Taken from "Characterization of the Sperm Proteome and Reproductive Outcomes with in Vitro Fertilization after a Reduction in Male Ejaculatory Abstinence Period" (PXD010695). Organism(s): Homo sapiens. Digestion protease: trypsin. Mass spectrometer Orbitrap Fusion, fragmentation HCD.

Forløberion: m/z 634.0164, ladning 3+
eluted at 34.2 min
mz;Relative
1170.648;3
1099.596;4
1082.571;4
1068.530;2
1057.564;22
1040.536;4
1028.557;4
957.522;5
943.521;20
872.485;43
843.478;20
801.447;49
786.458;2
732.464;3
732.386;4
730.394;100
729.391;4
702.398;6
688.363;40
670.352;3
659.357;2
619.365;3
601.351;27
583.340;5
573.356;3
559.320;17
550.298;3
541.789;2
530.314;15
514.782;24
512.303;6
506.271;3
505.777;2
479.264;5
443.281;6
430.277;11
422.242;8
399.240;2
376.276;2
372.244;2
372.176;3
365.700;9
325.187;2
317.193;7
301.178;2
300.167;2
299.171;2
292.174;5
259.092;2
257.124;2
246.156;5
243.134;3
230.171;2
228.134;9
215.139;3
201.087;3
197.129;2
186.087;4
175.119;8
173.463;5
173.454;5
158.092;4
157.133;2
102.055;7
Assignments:
175.119: y1
246.156: y2
317.193: y3
430.277: y4
559.320: y5
688.363: y6
801.447: y7
872.485: y8
943.521: y9
1057.564: y10
1170.648: y11
729.391: y14^2
372.244: b2
443.281: b3
530.314: b4
601.351: b5
730.394: b6
843.478: b7
957.522: b8
1028.557: b9
1099.596: b10
158.092: y1-NH3
300.167: y3-NH3
670.352: y6-H2O
1040.536: y10-NH3
512.303: b4-H2O
583.340: b5-H2O
1082.571: b10-NH3
573.356: a5
702.398: a6
186.087: int(NA)
201.087: int(AE)
215.139: int(EL-CO)
228.134: int(LN)
243.134: int(EL)
257.124: int(NAA)
259.092: int(EE)
299.171: int(LNA)
372.176: int(LEE)
102.055: imm. E
230.171: cleaved tag
Peptide call: (+229.16)-AAASAELNAALEELAAR
Estimated confidence: firm, 99%
Mods: a TMT 6/10/11-plex tag on the N-terminus
Chemical formula: C78[13C]4H139N22[15N]O28
Monoisotopic mass: 1899.0264 Da
Backbone bonds with an ion: 15 of 16
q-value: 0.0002
Protein: F-box/LRR-repeat protein 8 (FBXL8, Q96CD0)
Residues: 310-326
Residues the ladder does not order: A1-A2